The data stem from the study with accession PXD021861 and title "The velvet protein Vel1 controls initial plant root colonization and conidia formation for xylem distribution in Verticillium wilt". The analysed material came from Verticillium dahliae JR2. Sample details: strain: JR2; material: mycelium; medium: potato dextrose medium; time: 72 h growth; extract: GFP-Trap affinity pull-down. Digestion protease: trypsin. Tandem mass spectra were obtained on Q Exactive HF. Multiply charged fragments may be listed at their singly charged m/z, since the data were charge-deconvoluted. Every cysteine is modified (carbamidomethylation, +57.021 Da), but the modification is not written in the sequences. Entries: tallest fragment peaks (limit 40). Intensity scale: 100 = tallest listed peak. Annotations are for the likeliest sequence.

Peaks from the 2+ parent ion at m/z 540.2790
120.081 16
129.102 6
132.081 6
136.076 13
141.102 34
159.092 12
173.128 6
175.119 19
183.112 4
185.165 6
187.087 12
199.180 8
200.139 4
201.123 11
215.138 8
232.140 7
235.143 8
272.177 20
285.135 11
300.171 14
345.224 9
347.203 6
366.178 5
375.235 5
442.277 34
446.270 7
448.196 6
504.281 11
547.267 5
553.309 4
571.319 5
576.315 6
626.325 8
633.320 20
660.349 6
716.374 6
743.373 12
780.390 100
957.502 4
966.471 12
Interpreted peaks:
120.081  Imm-F
159.092  Imm-W
173.128  internal SL-CO
175.119  y1+
183.112  internal SL-H2O
201.123  internal SL
272.177  a2+
300.171  b2+
375.235  y3+
504.281  y4+
633.320  y5+
780.390  y6+
966.471  y7+
Call: LWFEESLR
Match probability: 99%
Chemical formula: C51H74N12O14; Calculated mass: 1078.5447 Da; Error: -1.2 ppm; Share of listed intensity explained: 50%; Bond coverage: 6 of 7; Taxon: Verticillium dahliae